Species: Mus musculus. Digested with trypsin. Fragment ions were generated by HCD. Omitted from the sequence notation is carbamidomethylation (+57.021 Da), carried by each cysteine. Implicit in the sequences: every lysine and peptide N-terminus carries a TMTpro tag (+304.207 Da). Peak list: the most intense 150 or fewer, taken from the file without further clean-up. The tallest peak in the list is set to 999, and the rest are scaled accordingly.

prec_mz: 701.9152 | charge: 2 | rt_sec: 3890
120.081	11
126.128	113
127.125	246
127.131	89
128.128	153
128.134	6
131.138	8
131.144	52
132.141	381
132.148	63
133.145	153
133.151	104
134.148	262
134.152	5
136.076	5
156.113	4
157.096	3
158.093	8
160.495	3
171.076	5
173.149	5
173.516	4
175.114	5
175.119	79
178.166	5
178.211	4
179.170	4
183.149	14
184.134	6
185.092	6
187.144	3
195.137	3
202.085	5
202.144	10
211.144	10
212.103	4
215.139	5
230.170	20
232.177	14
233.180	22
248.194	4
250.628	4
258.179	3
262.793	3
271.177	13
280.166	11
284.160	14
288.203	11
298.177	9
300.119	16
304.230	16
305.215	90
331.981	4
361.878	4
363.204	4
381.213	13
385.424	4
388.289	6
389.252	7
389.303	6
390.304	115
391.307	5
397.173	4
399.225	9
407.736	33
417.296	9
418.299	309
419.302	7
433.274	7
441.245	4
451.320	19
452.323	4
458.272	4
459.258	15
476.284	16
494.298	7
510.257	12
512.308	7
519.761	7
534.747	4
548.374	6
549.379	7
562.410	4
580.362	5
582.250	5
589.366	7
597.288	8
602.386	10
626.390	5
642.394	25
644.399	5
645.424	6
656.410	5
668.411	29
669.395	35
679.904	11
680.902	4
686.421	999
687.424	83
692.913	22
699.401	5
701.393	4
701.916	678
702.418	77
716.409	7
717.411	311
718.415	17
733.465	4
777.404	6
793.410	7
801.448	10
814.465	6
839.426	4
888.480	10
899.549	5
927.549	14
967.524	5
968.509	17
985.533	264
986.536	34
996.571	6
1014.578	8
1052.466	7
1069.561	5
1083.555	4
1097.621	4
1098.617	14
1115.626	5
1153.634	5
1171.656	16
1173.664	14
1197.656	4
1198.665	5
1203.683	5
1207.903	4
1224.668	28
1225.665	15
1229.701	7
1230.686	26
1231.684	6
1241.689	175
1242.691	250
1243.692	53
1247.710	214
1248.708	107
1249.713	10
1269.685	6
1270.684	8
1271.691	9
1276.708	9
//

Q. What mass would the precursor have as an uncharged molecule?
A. 1401.816 Da, i.e. (m/z − 1.00728) × 2.

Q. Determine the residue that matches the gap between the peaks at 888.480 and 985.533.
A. The interval measures 97.053 and matches proline (P), residue mass 97.053.

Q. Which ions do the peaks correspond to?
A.
ion	m/z
tag reporter	126.128
tag reporter	127.125
tag reporter	127.131
tag reporter	128.128
tag reporter	128.134
tag reporter	131.138
tag reporter	131.144
tag reporter	132.141
tag reporter	132.148
tag reporter	133.145
tag reporter	133.151
tag reporter	134.148
tag reporter	134.152
internal PS-CO	157.096
y1-NH3	158.093
y1	175.119
internal PI-CO	183.149
internal PS	185.092
internal TL-CO	187.144
internal PI	211.144
internal TL	215.139
y2-NH3	271.177
internal PIS-H2O	280.166
y2	288.203
internal PIS	298.177
internal PSN[Deamidated]	300.119
intact tag	305.215
y3	389.252
a1	390.304
a1 M+1	391.307
internal PSN[Deamidated]P	397.173
internal PIST	399.225
b1	418.299
b1 M+1	419.302
y4-H2O	458.272
y4-NH3	459.258
y4	476.284
internal PSN[Deamidated]PI	510.257
internal PISTL	512.308
y5	589.366
internal PSN[Deamidated]PIS	597.288
b3	602.386
y6-H2O	668.411
y6-NH3	669.395
y6	686.421
y6 M+1	687.424
parent-H2O^2	692.913
b4-H2O	699.401
parent^2	701.916
parent^2 M+1	702.418
b4	717.411
b4 M+1	718.415
y7	801.448
b5	814.465
y8	888.480
a6	899.549
b6	927.549
y9-H2O	967.524
y9-NH3	968.509
y9	985.533
y9 M+1	986.536
b7-H2O	996.571
b7	1014.578
b8-H2O	1097.621
b8	1115.626

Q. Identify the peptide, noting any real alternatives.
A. LPSN[Deamidated]PISTLR
Probability correct: 99%

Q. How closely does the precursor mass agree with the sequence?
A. Since the calculated m/z is 701.9149, the error works out to +0.4 ppm.

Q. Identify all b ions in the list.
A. b1, b3, b4, b5, b6, b7 and b8.

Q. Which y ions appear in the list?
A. y1, y2, y3, y4, y5, y6, y7, y8 and y9.